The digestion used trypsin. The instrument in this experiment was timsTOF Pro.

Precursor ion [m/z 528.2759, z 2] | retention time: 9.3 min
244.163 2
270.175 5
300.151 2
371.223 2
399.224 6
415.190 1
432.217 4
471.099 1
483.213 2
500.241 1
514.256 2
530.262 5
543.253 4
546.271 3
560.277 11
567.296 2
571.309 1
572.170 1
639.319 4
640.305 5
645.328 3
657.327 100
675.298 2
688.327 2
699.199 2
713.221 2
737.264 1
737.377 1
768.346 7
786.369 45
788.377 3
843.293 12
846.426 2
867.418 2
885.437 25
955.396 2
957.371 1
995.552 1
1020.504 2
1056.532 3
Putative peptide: GLVEPQQER (confidence 0.99)
Chemical formula: C44H74N14O16 | Calculated monoisotopic mass: 1054.5407 Da | Precursor error: -3.3 ppm | Neutral mass: 1054.537 Da
Peak assignments:
244.163 2 n/a
270.175 5 n/a
300.151 2 n/a
371.223 2 n/a
399.224 6 b4
415.190 1 y3-NH3
432.217 4 y3
471.099 1 n/a
483.213 2 internal-EPQQ
500.241 1 n/a
514.256 2 n/a
530.262 5 n/a
543.253 4 y4-NH3
546.271 3 n/a
560.277 11 y4
567.296 2 n/a
571.309 1 n/a
572.170 1 n/a
639.319 4 y5-H2O
640.305 5 y5-NH3
645.328 3 n/a
657.327 100 y5
675.298 2 n/a
688.327 2 n/a
699.199 2 n/a
713.221 2 n/a
737.264 1 n/a
737.377 1 n/a
768.346 7 n/a
786.369 45 y6
788.377 3 n/a
843.293 12 n/a
846.426 2 n/a
867.418 2 y7-H2O
885.437 25 y7
955.396 2 n/a
957.371 1 n/a
995.552 1 n/a
1020.504 2 n/a
1056.532 3 n/a